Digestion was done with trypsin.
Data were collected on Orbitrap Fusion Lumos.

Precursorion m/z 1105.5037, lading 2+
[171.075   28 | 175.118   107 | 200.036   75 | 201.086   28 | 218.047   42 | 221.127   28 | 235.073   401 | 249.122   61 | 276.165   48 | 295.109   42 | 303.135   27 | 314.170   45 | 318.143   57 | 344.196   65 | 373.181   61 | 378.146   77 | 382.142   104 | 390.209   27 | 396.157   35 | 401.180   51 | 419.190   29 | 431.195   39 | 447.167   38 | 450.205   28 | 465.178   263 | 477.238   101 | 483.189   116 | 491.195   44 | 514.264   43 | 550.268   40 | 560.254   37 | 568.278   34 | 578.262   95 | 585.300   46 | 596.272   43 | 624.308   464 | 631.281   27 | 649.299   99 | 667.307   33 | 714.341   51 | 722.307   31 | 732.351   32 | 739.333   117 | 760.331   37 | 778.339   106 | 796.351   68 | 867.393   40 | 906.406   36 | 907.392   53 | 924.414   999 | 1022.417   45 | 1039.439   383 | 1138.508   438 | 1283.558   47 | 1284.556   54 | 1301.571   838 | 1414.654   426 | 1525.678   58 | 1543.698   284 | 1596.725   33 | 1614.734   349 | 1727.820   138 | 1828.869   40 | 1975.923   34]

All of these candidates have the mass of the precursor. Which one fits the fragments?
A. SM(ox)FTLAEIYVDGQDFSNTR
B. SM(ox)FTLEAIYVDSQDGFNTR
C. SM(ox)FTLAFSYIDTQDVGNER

A (SM(ox)FTLAEIYVDGQDFSNTR). How many b and y ions does each candidate match? 23 for A, 17 for B and 11 for C.

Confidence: 0.99
Peak annotations: 171.075 is b2-CH4SO; 175.118 is y1; 201.086 is internal AE; 221.127 is internal FT-CO; 235.073 is b2; 249.122 is internal FT; 276.165 is y2; 295.109 is internal M(ox)F; 314.170 is internal LAE; 318.143 is b3-CH4SO; 373.181 is y3-NH3; 378.146 is internal M(ox)FT-H2O; 382.142 is b3; 390.209 is y3; 396.157 is internal M(ox)FT; 419.190 is b4-CH4SO; 465.178 is b4-H2O; 477.238 is y4; 483.189 is b4; 568.278 is a5; 578.262 is b5-H2O; 596.272 is b5; 624.308 is y5; 649.299 is b6-H2O; 667.307 is b6; 722.307 is y6-NH3; 732.351 is b7-CH4SO; 739.333 is y6; 778.339 is b7-H2O; 796.351 is b7; 867.393 is y7; 906.406 is y8-H2O; 907.392 is y8-NH3; 924.414 is y8; 1022.417 is y9-NH3; 1039.439 is y9; 1138.508 is y10; 1283.558 is y11-H2O; 1284.556 is y11-H2O+i; 1301.571 is y11; 1414.654 is y12; 1525.678 is y13-H2O; 1543.698 is y13; 1596.725 is y14-H2O; 1614.734 is y14; 1727.820 is y15; 1828.869 is y16; 1975.923 is y17